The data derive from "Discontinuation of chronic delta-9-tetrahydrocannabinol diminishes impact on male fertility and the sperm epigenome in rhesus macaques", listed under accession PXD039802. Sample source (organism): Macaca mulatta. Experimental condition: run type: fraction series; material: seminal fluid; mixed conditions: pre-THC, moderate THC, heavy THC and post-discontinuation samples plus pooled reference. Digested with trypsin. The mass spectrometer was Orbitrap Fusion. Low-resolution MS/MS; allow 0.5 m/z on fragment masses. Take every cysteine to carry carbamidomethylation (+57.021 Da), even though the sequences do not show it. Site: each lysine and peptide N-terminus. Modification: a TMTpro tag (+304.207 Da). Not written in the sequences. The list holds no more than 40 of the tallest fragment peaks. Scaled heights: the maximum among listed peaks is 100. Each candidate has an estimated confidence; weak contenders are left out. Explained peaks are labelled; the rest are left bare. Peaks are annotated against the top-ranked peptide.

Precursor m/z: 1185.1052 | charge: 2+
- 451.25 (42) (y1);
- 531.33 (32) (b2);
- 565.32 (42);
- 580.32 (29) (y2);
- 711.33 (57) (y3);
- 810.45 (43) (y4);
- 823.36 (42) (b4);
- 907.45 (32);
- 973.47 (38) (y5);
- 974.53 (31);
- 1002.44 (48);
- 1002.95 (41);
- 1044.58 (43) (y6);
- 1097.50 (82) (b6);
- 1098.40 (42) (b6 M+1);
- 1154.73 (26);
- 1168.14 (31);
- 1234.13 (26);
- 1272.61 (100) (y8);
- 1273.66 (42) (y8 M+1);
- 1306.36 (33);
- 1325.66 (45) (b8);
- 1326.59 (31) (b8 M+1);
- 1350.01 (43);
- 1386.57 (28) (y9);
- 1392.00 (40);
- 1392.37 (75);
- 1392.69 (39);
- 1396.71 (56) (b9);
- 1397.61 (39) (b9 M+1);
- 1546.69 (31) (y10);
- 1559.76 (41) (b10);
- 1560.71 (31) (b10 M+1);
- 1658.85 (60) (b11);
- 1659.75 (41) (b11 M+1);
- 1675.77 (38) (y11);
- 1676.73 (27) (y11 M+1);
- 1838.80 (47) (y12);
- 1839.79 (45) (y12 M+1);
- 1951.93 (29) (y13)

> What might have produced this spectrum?
LLYECNPMAYVMEK (very likely, 90%)

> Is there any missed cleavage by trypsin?
None were missed.

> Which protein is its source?
Fructose-1,6-bisphosphatase 1 (FBP1, F6YGC3), residues 404 to 417 (shared; other genes: 1).

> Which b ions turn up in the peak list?
b2, b4, b6, b8, b9, b10 and b11.